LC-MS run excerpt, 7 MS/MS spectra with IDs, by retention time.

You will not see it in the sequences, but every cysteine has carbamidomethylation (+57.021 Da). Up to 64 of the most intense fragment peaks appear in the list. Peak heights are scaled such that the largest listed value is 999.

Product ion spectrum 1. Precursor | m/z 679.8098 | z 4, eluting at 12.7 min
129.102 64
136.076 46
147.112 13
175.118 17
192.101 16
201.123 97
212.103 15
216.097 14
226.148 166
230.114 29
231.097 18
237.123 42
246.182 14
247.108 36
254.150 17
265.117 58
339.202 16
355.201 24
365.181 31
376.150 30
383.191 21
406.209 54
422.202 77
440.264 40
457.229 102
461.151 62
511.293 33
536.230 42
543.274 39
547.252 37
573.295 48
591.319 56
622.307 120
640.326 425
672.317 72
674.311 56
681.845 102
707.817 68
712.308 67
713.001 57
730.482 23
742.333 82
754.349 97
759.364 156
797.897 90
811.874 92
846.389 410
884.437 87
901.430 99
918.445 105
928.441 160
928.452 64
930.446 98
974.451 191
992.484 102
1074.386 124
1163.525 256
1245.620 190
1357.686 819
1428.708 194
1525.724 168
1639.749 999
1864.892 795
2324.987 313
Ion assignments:
y1 +K	147.112
y2 +V	246.182
y3 +C	406.209
y4 +H	543.274
y5 +P	640.326
y7 +CK	928.452
y11 2+	707.817
y13 +PQ	1639.749
y13 3+	547.252
y14 2+ +K	884.437
y15 +P	1864.892
y15 3+	622.307
y1-H2O	129.102
y13-NH3 2+	811.874
a2	201.123
int PQI	339.202
int TEDD	461.151
immonium Y	136.076
Best hit: VEYTEDDPKPQIEEDCKPHCVK 90%

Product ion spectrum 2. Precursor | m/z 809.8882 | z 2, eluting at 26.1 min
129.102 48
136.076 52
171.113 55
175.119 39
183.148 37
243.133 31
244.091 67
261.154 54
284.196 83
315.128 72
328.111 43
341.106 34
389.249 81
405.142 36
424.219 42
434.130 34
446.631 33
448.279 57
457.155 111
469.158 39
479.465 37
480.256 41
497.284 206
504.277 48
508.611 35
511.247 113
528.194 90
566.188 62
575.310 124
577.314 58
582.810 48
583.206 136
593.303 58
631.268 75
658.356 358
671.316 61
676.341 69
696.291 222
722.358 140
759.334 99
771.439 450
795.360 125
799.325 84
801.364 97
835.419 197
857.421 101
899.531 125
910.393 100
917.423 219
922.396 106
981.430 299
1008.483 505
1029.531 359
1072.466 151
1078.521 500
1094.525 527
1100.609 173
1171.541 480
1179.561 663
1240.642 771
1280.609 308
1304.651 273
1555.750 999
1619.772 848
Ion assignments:
y1 +R	175.119
y5	593.303
y7 +SD	795.360
y8 +D	910.393
y9 +A	981.430
y10 +L	1094.525
y12 +PI	1304.651
b2 +NE	244.091
b3 +A	315.128
b10-H2O	1008.483
p-NH3 2+	801.364
Best hit: NEAPILADSDM[Oxidation]SAIR 99%

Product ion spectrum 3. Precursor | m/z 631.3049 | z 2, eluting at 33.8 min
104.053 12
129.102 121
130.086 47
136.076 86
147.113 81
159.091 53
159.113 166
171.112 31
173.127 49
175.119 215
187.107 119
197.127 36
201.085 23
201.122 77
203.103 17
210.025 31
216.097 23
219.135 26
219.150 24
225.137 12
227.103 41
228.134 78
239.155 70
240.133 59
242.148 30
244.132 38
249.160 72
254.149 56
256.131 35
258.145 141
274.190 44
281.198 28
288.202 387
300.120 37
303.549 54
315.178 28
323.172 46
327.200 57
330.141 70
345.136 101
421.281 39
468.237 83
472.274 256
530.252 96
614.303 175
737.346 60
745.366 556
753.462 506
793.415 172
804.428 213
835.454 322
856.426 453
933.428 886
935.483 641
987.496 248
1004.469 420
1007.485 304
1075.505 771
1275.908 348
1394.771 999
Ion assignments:
y1 +R	175.119
y2 +L	288.202
y6	745.366
y8 +GM	933.428
y9 +A	1004.469
y10 +A	1075.505
b2 +SV	187.107
b3 +A	258.145
b3-H2O	240.133
a2	159.113
int VAA	242.148
immonium M	104.053
Best hit: SVAAGMNPMDLR 99%

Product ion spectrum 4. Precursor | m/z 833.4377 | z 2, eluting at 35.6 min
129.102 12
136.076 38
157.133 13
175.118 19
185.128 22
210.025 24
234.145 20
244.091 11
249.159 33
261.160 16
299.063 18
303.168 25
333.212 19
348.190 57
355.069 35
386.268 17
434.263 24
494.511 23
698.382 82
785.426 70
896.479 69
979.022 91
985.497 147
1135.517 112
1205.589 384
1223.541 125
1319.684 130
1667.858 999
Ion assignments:
y2 +SK	234.145
y3 +V	333.212
y4 +T	434.263
y11	1205.589
b2 +AI	185.128
b3 +Y	348.190
y1-H2O	129.102
a2	157.133
immonium Y	136.076
Best hit: AIYISNEEAQLTVSK 90%

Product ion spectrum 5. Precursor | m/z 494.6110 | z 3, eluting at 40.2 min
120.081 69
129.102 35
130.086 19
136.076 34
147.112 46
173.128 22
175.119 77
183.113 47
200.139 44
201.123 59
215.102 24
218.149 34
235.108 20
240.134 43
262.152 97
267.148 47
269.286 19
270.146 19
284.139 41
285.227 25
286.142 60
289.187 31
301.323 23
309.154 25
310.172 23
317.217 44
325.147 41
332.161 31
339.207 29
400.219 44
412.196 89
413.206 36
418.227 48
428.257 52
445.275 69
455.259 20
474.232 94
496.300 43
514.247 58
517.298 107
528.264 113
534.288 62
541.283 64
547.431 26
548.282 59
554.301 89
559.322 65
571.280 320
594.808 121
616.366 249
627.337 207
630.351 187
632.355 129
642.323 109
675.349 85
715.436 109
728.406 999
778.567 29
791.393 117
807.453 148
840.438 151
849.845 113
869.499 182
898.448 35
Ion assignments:
y1 +K	147.112
y2 +A	218.149
y3 +A	289.187
y4 +E	418.227
y5 +V	517.298
y6 +V	616.366
y7 +V	715.436
y9 +GP	869.499
b5	514.247
y1-H2O	129.102
y1-NH3	130.086
y2-H2O	200.139
y4-H2O	400.219
b3-H2O	310.172
a2	201.123
Best hit: EVVDAVGPVVVEAAK 99%

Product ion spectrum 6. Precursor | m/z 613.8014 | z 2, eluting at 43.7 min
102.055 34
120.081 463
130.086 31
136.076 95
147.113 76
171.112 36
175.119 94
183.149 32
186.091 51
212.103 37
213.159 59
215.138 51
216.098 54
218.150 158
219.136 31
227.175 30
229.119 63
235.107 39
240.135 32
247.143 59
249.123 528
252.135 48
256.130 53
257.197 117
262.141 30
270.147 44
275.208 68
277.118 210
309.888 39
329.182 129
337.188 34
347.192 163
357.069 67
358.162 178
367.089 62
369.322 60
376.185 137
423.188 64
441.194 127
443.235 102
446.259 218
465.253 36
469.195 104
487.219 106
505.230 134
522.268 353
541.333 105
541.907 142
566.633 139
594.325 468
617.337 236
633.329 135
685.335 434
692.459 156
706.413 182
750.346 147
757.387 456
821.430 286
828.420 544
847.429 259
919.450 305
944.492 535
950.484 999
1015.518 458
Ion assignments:
y1 +K	147.113
y2 +A	218.150
y3 +E	347.192
y4 +V	446.259
y6 +LF	706.413
y8 +ED	950.484
b2 +FE	277.118
y1-NH3	130.086
y3-H2O	329.182
a2	249.123
int EDL	358.162
int DLF	376.185
int EDLF	505.230
immonium E	102.055
immonium F	120.081
Best hit: FEEDLFVEAK 99%

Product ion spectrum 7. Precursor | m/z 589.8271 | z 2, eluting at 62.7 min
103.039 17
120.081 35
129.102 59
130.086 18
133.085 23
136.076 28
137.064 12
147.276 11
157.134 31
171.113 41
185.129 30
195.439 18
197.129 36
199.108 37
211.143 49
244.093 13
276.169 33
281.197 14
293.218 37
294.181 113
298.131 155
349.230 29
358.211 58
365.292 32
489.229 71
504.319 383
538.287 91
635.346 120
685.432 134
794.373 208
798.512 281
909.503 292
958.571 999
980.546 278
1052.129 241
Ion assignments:
y2 +FK	294.181
y4 +PL	504.319
y7 +EYL	909.503
y8 +A	980.546
b2 +TP	199.108
y1-H2O	129.102
y1-NH3	130.086
y2-H2O	276.169
a2	171.113
int PLF	358.211
immonium F	120.081
immonium Y	136.076
Best hit: TPAEYLPLFK 90%

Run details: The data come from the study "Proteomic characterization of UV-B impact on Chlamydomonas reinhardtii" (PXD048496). The sample derives from Chlamydomonas reinhardtii. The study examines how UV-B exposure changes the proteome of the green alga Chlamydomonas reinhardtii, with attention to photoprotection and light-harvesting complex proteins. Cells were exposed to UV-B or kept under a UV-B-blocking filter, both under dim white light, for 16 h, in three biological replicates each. The proteins were cleaved with trypsin. Mass spectrometer: Q Exactive HF.